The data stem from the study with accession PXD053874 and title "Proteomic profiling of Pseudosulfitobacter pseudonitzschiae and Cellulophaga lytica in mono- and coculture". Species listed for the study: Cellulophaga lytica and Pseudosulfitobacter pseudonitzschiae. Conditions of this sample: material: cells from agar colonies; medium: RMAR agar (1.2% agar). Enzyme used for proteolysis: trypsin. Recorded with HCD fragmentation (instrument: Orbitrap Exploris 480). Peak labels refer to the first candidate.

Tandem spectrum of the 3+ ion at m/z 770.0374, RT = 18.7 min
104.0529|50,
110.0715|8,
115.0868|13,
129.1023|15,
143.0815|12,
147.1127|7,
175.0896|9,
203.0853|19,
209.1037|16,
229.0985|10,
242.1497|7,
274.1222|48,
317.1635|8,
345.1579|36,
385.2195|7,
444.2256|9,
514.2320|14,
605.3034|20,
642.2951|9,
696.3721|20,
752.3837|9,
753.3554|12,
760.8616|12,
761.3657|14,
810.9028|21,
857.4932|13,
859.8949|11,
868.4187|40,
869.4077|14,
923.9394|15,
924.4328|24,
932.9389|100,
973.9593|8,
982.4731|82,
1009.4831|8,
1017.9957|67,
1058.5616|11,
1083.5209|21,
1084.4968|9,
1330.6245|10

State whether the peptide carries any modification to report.
Negative.

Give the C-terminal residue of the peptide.
The residue is lysine (K).

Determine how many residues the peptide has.
A total of 21 residues.

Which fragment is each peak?
imm. M	104.0529
a2	115.0868
y1-H2O	129.1023
b2	143.0815
y1	147.1127
AM-CO internal	175.0896
AM internal	203.0853
b3	274.1222
a4	317.1635
b4	345.1579
b5	444.2256
y12 2+	696.3721
y14 2+	810.9028
y7	857.4932
y15-NH3 2+	859.8949
y15 2+	868.4187
y16-H2O 2+	923.9394
y16-NH3 2+	924.4328
y16 2+	932.9389
y17-NH3 2+	973.9593
y17 2+	982.4731
y18-NH3 2+	1009.4831
y18 2+	1017.9957
y9	1058.5616
y19 2+	1083.5209

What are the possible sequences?
1. AAMAVEDNDGYLSNPEREKAK (prob. 0.99)

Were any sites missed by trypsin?
2 missed, following R17 and K19.

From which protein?
Cellulase (Celly_0269, F0RH66, Cellulophaga lytica), residues 116 to 136.